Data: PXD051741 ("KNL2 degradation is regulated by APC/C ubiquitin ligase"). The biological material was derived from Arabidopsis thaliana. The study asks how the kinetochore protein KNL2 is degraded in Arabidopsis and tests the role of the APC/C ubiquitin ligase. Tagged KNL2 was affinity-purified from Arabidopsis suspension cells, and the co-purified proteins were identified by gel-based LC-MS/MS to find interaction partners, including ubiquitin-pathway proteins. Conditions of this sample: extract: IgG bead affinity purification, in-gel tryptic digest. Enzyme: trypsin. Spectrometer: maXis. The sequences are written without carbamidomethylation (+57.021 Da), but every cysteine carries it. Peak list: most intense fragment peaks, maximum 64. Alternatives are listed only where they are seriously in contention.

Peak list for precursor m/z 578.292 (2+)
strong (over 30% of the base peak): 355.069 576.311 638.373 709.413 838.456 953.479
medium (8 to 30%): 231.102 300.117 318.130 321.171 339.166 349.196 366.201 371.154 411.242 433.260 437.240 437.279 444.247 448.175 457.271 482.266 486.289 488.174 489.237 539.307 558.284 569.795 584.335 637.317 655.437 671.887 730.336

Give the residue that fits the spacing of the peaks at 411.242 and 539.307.
Gap 128.065: glutamine (Q), residue mass 128.059.

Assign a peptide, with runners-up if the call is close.
TTDEAVQHVR - 0.99

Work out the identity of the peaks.
953.48: y8; 638.37: y5; 709.41: y6; 838.46: y7; 411.24: y3; 539.31: y4; 300.12: b3-H2O; 318.13: b3

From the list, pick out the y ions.
y3, y4, y5, y6, y7 and y8.

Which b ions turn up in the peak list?
b3.

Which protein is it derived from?
L-galactono-1,4-lactone dehydrogenase, mitochondrial (GLDH, Q9SU56), residues 351 to 360.

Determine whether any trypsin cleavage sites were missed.
There are none.